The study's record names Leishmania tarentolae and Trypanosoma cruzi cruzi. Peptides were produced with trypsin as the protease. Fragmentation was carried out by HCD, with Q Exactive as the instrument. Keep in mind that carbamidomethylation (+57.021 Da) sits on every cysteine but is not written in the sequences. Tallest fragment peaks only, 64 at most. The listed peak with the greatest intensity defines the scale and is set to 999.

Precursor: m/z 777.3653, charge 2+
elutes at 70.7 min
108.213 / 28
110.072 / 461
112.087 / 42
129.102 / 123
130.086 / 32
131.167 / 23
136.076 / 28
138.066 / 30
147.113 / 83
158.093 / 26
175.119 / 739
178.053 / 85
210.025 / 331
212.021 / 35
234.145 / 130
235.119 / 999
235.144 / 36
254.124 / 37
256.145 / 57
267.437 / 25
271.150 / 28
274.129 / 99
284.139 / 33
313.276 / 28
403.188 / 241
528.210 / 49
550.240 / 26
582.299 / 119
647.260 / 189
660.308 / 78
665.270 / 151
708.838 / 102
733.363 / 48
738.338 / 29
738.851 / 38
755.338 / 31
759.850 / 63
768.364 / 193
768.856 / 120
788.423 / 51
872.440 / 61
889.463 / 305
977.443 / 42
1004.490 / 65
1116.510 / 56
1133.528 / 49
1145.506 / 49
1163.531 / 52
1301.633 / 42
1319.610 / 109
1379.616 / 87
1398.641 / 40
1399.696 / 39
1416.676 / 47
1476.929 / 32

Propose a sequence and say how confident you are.
HPWEDTPSSWRR
How sure: secure

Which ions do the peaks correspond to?
175.119 → y1 +R
788.423 → y6
889.463 → y7 +T
1004.490 → y8 +D
1133.528 → y9 +E
1319.610 → y10 +W
660.308 → y10²⁺
1416.676 → y11 +P
708.838 → y11²⁺
235.119 → b2 +HP
550.240 → b4 +WE
665.270 → b5 +D
1379.616 → b11
158.093 → y1-NH3
872.440 → y7-NH3
1116.510 → y9-NH3
1398.641 → y11-H2O
403.188 → b3-H2O
647.260 → b5-H2O
768.364 → prec-H2O²⁺
768.856 → prec-NH3²⁺
256.145 → internal PW-CO
284.139 → internal PW
528.210 → internal PWED
110.072 → imm(H)
112.087 → imm(R-NH3)

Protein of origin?
Enoyl-CoA hydratase/isomerase domain-containing protein (LtaPh_3633800, A0A640KUU3, Leishmania tarentolae), residues 983 to 994.

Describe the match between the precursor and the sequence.
Computed m/z 777.3658, giving -0.7 ppm error.